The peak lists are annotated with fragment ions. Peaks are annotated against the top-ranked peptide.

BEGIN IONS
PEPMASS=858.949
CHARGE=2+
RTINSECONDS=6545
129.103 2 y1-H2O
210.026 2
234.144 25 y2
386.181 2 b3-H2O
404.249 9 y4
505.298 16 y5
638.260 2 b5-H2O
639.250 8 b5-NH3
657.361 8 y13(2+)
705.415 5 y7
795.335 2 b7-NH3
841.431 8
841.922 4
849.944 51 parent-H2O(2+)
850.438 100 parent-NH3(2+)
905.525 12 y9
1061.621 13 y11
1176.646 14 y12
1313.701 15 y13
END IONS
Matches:
1) QFQHDGVTVTVTGISK (very strong, 99%)
Modifications: none | Molecular formula: C75H121N21O25 | Theoretical neutral mass: 1715.8842 Da | Intensity explained: 95% | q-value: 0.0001 | Protein's organism: Pseudomonas putida | Observed mass: 1715.883 Da | Residues whose order the peaks leave open: Q1-Q3, G6-V7, T8-V9, T10-V11, G13-I14, S15-K16

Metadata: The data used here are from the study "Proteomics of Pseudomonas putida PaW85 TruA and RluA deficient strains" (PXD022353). Sample organism: Pseudomonas putida KT2440. The sample: strain: PaW85 (KT2440 isogenic); material: whole cells; genotype: truA deletion; medium: M9 glucose + casamino acids; time: mid-log phase. Proteins were subjected to digestion with trypsin. Recorded on LTQ Orbitrap XL.